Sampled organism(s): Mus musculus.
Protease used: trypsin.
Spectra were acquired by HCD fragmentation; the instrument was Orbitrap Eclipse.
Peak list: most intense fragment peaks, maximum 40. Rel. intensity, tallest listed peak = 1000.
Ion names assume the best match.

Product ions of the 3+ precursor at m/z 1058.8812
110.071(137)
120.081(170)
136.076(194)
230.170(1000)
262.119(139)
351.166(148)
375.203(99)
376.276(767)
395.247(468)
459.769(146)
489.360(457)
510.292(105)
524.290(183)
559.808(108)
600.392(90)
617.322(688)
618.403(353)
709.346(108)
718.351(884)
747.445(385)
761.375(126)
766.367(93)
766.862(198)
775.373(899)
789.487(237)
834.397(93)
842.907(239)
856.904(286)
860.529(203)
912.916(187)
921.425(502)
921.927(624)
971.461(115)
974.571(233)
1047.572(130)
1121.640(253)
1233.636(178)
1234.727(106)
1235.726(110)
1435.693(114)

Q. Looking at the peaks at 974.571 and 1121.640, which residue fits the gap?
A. Delta = 147.069; match: phenylalanine (F) (residue mass 147.068).

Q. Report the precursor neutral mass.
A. It is 3173.622 Da, since (m/z − 1.00728) × 3 gives that value.

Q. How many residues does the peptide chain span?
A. It contains 21 residues.

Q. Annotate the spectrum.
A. 376.276 y1 | 489.360 y2 | 618.403 y3 | 747.445 y4 | 860.529 y5 | 974.571 y6 | 1121.640 y7 | 1234.727 y8 | 834.397 y19³⁺ | 789.487 b3 | 395.247 b3²⁺ | 459.769 b4²⁺ | 1047.572 b5 | 524.290 b5²⁺ | 559.808 b6²⁺ | 1233.636 b7 | 617.322 b7²⁺ | 1435.693 b9 | 718.351 b9²⁺ | 775.373 b10²⁺ | 856.904 b11²⁺ | 921.425 b12²⁺ | 600.392 y3-H2O | 709.346 b9-H2O²⁺ | 766.367 b10-H2O²⁺ | 766.862 b10-NH3²⁺ | 912.916 b12-NH3²⁺ | 262.119 int FN | 375.203 int LFN | 120.081 imm. F | 136.076 imm. Y | 230.170 tag ion | 921.927 b12²⁺ M+1 | 1235.726 y8 M+1

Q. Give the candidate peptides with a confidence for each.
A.
  [+229.1629]-SK[+229.1629]DEEADSDNYEVLFNLEELK[+229.1629] (confident)